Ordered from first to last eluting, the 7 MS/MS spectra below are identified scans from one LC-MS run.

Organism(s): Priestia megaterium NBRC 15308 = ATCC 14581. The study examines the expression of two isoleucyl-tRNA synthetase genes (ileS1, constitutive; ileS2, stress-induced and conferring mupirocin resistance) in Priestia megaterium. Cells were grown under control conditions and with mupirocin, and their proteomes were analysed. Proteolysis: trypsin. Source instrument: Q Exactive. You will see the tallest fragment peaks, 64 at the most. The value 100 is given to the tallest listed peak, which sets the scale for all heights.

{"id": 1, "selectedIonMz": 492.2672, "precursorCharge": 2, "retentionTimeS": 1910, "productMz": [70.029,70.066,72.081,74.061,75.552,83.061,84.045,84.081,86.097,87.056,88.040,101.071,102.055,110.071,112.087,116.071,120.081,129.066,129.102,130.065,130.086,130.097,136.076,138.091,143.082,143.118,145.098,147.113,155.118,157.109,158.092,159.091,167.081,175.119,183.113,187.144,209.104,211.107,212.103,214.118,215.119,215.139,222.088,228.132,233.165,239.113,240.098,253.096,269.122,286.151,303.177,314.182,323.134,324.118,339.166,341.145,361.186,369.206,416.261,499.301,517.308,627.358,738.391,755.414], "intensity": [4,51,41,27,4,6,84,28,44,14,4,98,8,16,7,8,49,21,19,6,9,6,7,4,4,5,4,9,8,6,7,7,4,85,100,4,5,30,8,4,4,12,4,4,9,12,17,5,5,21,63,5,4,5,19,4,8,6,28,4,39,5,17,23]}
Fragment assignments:
- y1+, 175.119
- y2+, 303.177
- y3+, 416.261
- y4+, 517.308
- b2+, 211.107
- b3+, 339.166
- y1-H2O+, 157.109
- y1-NH3+, 158.092
- y2-NH3+, 286.151
- y4-H2O+, 499.301
- y5-H2O+, 627.358
- y5-H2O++, 314.182
- y6-H2O+, 755.414
- a1+, 84.045
- a2+, 183.113
- int TL-CO, 187.144
- int TL, 215.139
- int VQ, 228.132
- immonium V, 72.081
- immonium T, 74.061
- immonium L/I, 86.097
- immonium Q, 101.071
- immonium R-NH3, 112.087
Peptide call: (pyro)-QVQQTLQR
Estimated probability: 99%
Runners-up: none
Elemental formula: C41H70N14O14; Monoisotopic mass: 982.5196 Da; Mass error: +0.3 ppm; Residues whose order the peaks leave open: Q1-V2

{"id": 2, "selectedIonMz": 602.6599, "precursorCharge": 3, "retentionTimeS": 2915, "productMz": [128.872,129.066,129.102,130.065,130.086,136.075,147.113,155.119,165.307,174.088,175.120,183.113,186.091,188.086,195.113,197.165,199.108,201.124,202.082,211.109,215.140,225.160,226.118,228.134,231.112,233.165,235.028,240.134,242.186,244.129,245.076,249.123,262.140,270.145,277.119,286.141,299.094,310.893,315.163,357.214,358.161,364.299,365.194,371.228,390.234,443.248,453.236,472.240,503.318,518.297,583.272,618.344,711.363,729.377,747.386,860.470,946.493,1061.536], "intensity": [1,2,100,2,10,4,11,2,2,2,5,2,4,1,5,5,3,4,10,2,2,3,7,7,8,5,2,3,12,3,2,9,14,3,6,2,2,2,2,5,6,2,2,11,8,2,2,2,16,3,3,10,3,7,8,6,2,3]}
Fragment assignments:
- y1+, 147.113
- y2+, 262.140
- y3+, 390.234
- y4+, 503.318
- y5+, 618.344
- y6+, 747.386
- y7+, 860.470
- y9+, 1061.536
- b2+, 242.186
- b3+, 371.228
- b4+, 518.297
- b8+, 946.493
- y1-H2O+, 129.102
- y1-NH3+, 130.086
- y2-H2O+, 244.129
- y6-H2O+, 729.377
- y6-H2O++, 365.194
- b2-NH3+, 225.160
- int LNS, 315.163
- int DLK, 357.214
- int LED, 358.161
- int DLKD, 472.240
Peptide call: LKEFLNSNLEDLKDK
Estimated probability: 99%
Runners-up: none
Elemental formula: C80H132N20O27; Monoisotopic mass: 1804.9571 Da; Mass error: +0.4 ppm; Residues whose order the peaks leave open: L1-K2, L5-N6, S7-N8

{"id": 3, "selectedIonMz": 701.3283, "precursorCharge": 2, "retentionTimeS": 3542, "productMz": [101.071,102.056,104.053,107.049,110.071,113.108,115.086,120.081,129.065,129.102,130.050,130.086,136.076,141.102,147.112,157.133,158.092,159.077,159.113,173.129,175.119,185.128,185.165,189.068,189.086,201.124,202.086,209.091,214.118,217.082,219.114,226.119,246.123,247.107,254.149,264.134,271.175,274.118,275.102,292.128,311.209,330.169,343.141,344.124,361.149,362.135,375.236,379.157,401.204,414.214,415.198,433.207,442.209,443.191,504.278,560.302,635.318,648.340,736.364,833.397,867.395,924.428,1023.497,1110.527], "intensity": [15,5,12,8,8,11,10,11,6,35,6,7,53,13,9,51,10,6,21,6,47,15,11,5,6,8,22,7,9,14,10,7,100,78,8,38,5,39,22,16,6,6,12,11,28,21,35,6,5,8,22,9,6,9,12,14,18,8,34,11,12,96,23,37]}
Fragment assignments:
- y1+, 175.119
- y3+, 375.236
- y4+, 504.278
- y5+, 635.318
- y6+, 736.364
- y8+, 924.428
- y9+, 1023.497
- y10+, 1110.527
- b2+, 292.128
- b3+, 379.157
- y1-NH3+, 158.092
- y2-NH3+, 271.175
- b2-H2O+, 274.118
- b2-NH3+, 275.102
- b3-H2O+, 361.149
- b3-NH3+, 362.135
- a1+, 101.071
- a2+, 264.134
- int SI-CO, 173.129
- int GM, 189.068
- int ES-CO, 189.086
- int SI, 201.124
- int ES, 217.082
- immonium E, 102.056
- immonium M, 104.053
- immonium Y, 136.076
Peptide call: QYSVGMTMESIR
Estimated probability: 99%
Runners-up: none
Elemental formula: C58H96N16O20S2; Monoisotopic mass: 1400.6428 Da; Mass error: -0.6 ppm; Residues whose order the peaks leave open: Q1-Y2, G5-M6, S10-I11

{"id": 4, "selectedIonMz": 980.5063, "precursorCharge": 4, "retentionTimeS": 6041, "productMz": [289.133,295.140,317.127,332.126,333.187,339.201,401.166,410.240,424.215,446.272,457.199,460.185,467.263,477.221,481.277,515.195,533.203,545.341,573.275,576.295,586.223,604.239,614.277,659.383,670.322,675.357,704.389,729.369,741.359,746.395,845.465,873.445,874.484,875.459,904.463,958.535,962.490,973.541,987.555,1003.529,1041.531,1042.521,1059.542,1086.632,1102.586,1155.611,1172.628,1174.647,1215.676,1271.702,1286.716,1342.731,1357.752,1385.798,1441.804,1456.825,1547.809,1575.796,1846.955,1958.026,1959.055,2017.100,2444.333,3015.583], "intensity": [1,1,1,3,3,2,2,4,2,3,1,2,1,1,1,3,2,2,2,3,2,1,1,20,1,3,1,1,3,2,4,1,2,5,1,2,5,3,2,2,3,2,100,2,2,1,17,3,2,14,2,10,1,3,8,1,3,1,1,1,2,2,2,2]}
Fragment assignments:
- y3+, 333.187
- y4+, 446.272
- y5+, 545.341
- y6+, 659.383
- y8+, 875.459
- y9+, 962.490
- y10+, 1059.542
- y11+, 1172.628
- y12+, 1271.702
- y13+, 1342.731
- y14+, 1441.804
- y19+, 2017.100
- y23+, 2444.333
- b6+, 533.203
- b7+, 604.239
- y10-H2O+, 1041.531
- y10-NH3+, 1042.521
- y11-NH3+, 1155.611
- b6-H2O+, 515.195
- int MGGA, 317.127
- int AME, 332.126
- int PSTD, 401.166
- int PHQN, 477.221
- int PSTDNV, 614.277
- int PHQNVV, 675.357
Peptide call: TDMGGAASVLGAMEAIGELKPHQNVVAVIPSTDNVISAR
Estimated probability: 90%
Runners-up: none
Elemental formula: C167H280N48O56S2; Monoisotopic mass: 3917.9979 Da; Mass error: -0.5 ppm; Residues whose order the peaks leave open: T1-A6, S8-I16, G17-K20, P21-V25, T32-D33, S37-R39

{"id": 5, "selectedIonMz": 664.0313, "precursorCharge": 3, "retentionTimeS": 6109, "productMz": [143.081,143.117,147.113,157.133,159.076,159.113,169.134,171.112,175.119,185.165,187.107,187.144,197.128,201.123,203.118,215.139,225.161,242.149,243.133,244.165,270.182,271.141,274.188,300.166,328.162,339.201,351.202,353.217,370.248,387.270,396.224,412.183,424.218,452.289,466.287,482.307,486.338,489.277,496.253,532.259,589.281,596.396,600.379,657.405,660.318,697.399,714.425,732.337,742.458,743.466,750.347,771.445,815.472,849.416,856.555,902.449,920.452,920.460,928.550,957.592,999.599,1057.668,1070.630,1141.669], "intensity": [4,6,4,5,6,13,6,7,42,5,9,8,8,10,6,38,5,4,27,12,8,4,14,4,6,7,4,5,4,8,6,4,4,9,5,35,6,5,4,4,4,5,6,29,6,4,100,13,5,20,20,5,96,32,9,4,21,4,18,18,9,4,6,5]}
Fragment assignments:
- y1+, 175.119
- y2+, 274.188
- y3+, 387.270
- y4+, 486.338
- y5+, 600.379
- y6+, 657.405
- y7+, 714.425
- y8+, 815.472
- y9+, 928.550
- y10+, 999.599
- y11+, 1070.630
- y12+, 1141.669
- b2+, 243.133
- b7+, 750.347
- b8+, 849.416
- b9+, 920.452
- y3-NH3+, 370.248
- y7-NH3+, 697.399
- b7-H2O+, 732.337
- b9-H2O+, 902.449
- a2+, 215.139
- int AA, 143.081
- int VA-CO, 143.117
- int GT, 159.076
- int VA, 171.112
- int VAA, 242.149
- int GNV, 271.141
- int GGNV, 328.162
Peptide call: IEAGTFMVAAAITGGNVLVR
Estimated probability: 99%
Runners-up: none
Elemental formula: C88H148N24O26S; Monoisotopic mass: 1989.0717 Da; Mass error: +0.2 ppm; Residues whose order the peaks leave open: I1-E2, A3-M7

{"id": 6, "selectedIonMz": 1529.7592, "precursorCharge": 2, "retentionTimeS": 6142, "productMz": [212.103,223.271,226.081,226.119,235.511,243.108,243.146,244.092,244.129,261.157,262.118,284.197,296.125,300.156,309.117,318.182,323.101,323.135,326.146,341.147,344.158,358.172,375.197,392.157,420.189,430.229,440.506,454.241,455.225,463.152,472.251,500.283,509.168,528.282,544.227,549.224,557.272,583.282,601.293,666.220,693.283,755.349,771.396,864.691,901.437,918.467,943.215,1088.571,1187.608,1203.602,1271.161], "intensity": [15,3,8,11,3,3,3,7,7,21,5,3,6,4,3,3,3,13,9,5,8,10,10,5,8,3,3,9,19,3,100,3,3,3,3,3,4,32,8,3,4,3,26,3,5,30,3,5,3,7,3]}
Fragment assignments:
- y2+, 261.157
- y3+, 375.197
- y4+, 472.251
- y5+, 601.293
- y7+, 771.396
- y8+, 918.467
- y10+, 1088.571
- y11+, 1203.602
- b3+, 284.197
- y2-H2O+, 243.146
- y2-NH3+, 244.129
- y3-NH3+, 358.172
- y4-H2O+, 454.241
- y4-NH3+, 455.225
- y5-H2O+, 583.282
- y8-NH3+, 901.437
- b5-NH3+, 528.282
- int PN, 212.103
- int EN-H2O, 226.081
- int NQ, 243.108
- int EN, 244.092
- int FN, 262.118
- int GEI, 300.156
- int AVF, 318.182
- int EPN-H2O, 323.135
- int PNN, 326.146
- int EPN, 341.147
Peptide call: VALFNQNGENVGEIELQDAVFGIEPNNK
Estimated probability: 90%
Runners-up: none
Elemental formula: C134H208N36O46; Monoisotopic mass: 3057.5043 Da; Mass error: -0.2 ppm; Residues whose order the peaks leave open: V1-L3, F4-Q17, A19-V20, G22-I23, N27-K28

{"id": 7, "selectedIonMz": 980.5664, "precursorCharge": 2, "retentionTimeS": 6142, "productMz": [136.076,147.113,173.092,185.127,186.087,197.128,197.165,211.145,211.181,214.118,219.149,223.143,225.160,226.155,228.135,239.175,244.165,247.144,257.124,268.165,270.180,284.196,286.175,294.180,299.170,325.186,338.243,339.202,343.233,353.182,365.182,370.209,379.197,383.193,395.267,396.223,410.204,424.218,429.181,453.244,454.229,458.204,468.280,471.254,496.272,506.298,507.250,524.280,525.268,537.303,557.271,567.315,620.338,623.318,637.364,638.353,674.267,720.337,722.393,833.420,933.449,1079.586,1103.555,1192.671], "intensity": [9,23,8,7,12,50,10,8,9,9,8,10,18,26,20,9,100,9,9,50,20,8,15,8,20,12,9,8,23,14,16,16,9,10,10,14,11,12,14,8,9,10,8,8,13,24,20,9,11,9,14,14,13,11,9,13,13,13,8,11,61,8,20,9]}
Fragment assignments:
- y1+, 147.113
- y2+, 244.165
- y3+, 343.233
- y4+, 506.298
- y10+, 1079.586
- y11+, 1192.671
- b3+, 286.175
- y2-H2O+, 226.155
- b2-H2O+, 197.128
- b3-H2O+, 268.165
- b5-NH3+, 496.272
- b6-NH3+, 567.315
- b7-H2O+, 637.364
- b7-NH3+, 638.353
- int GGV, 214.118
- int NAA, 257.124
- int ALN, 299.170
- int ALNA, 370.209
- int FVY, 410.204
- immonium Y, 136.076
Peptide call: LTALNAALLNGGVFVYVPK
Estimated probability: 90%
Runners-up: none
Elemental formula: C93H150N22O24; Monoisotopic mass: 1959.1193 Da; Mass error: -0.6 ppm; Residues whose order the peaks leave open: L1-A3, L4-L8, N10-V15